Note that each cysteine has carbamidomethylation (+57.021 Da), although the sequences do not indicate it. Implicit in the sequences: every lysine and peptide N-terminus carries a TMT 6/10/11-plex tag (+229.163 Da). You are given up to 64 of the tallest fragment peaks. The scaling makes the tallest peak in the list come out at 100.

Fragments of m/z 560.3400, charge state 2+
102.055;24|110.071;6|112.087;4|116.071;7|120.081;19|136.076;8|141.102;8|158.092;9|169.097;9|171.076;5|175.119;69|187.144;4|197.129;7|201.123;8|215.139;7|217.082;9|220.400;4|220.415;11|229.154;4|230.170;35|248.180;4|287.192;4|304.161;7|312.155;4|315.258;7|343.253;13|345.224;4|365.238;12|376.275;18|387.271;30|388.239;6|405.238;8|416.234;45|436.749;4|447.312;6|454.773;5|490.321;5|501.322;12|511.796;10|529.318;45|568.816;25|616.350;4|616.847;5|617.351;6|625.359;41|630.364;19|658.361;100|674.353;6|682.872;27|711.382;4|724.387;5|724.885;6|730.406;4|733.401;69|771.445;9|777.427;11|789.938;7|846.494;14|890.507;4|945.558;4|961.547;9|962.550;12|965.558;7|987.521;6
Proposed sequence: IFQDLVR (98%)
Modified residues: only the fixed ones
Theoretical neutral mass: 1118.6651 Da
Backbone bonds with an ion: 5 of 6
Observed mass: 1118.665 Da
Stretches of unproven order: Q3-D4
Assignments: [(175.12, "y1"), (387.27, "y3"), (630.36, "y5"), (777.43, "y6"), (343.25, "b1"), (490.32, "b2"), (733.40, "b4"), (846.49, "b5"), (945.56, "b6"), (158.09, "y1-NH3"), (315.26, "a1"), (112.09, "imm R-NH3"), (120.08, "imm F"), (230.17, "cleaved tag")]

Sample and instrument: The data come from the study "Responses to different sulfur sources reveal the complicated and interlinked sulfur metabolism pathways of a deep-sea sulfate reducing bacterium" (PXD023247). Species of origin: Oceanidesulfovibrio marinus. The sample: run type: fraction series; strain: CS1; material: cells. Peptides were produced with trypsin as the protease. The peptide ions were fragmented by HCD; the mass spectrometer was Q Exactive Plus.